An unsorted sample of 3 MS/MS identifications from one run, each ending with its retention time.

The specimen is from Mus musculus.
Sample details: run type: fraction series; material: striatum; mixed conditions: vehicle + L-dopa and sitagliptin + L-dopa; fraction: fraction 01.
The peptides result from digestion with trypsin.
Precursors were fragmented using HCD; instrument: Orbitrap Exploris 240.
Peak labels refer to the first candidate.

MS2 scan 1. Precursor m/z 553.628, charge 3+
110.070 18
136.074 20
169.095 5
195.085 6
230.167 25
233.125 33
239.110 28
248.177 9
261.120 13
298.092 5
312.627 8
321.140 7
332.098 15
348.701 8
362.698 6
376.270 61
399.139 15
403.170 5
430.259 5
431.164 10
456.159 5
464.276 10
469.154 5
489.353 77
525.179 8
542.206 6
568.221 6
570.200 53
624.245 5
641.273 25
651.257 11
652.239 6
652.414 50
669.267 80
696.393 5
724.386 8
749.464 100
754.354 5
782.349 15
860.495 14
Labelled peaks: 376.270 y1 +K[TMT6plex], 489.353 y2 +L, 652.414 y3 +Y, 749.464 y4 +P, 239.110 b2 +TH, 399.139 b3 +C[Carbamidomethyl], 456.159 b4 +G, 570.200 b5 +N, 669.267 b6 +V, 782.349 b7 +L, 860.495 y5-NH3, 651.257 b6-H2O, 652.239 b6-NH3, 542.206 a5, 641.273 a6, 754.354 a7, 233.125 internal PY-CO, 261.120 internal PY, 298.092 internal HC[Carbamidomethyl], 332.098 internal C[Carbamidomethyl]GN, 431.164 internal C[Carbamidomethyl]GNV, 469.154 internal HC[Carbamidomethyl]GN, 110.070 imm H, 136.074 imm Y, 230.167 cleaved tag
Candidate: THC[Carbamidomethyl]GNVLQPYLK[TMT6plex]
Reliability: 99%
Elution time: 42.2 minutes

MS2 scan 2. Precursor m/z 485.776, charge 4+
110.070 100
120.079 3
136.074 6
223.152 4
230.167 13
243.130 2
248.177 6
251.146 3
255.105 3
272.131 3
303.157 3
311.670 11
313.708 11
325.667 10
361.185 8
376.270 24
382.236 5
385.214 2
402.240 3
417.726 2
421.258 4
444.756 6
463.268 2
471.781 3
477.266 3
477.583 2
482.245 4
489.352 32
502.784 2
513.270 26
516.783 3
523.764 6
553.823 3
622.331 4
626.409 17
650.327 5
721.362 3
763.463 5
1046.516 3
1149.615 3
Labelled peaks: 376.270 y1 +K[TMT6plex], 489.352 y2 +L, 626.409 y3 +H, 313.708 y3^2, 763.463 y4 +H, 382.236 y4^2, 553.823 y7^2 +ETI, 272.131 b2 +DR, 385.214 b3 +I, 513.270 b4 +Q, 650.327 b5 +H, 325.667 b5^2, 721.362 b6 +A, 361.185 b6^2, 417.726 b7^2 +L, 482.245 b8^2 +E, 255.105 b2-NH3, 1046.516 b9-H2O, 523.764 b9-H2O^2, 622.331 a5, 223.152 internal IH-CO, 243.130 internal LE, 251.146 internal IH, 110.070 imm H, 230.167 cleaved tag
Candidate: DRIQHALETIHHLK[TMT6plex]
Reliability: 99%
Elution time: 40.9 minutes

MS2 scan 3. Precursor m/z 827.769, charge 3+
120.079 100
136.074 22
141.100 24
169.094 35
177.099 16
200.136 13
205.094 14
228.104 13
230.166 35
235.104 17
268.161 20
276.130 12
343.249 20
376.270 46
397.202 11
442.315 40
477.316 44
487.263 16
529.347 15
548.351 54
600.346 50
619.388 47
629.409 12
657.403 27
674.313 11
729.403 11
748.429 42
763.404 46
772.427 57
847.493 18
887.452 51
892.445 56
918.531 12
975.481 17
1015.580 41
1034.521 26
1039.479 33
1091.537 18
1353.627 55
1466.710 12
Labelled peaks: 376.270 y1 +K[TMT6plex], 477.316 y2 +T, 548.351 y3 +A, 619.388 y4 +A, 748.429 y5 +E, 847.493 y6 +V, 918.531 y7 +A, 1015.580 y8 +P, 343.249 b1 +[TMT6plex]-L, 442.315 b2 +V, 529.347 b3 +S, 657.403 b4 +Q, 772.427 b5 +D, 887.452 b6 +N[Deamidated], 1034.521 b7 +F, 1091.537 b8 +G, 1353.627 b10 +FD, 1466.710 b11 +L, 629.409 a4, 141.100 internal PA-CO, 169.094 internal PA, 177.099 internal FG-CO, 205.094 internal FG, 268.161 internal PAV, 397.202 internal DLPA, 120.079 imm F, 230.166 cleaved tag
Candidate: [TMT6plex]-LVSQDN[Deamidated]FGFDLPAVEAATK[TMT6plex]
Reliability: 99%
Elution time: 111.6 minutes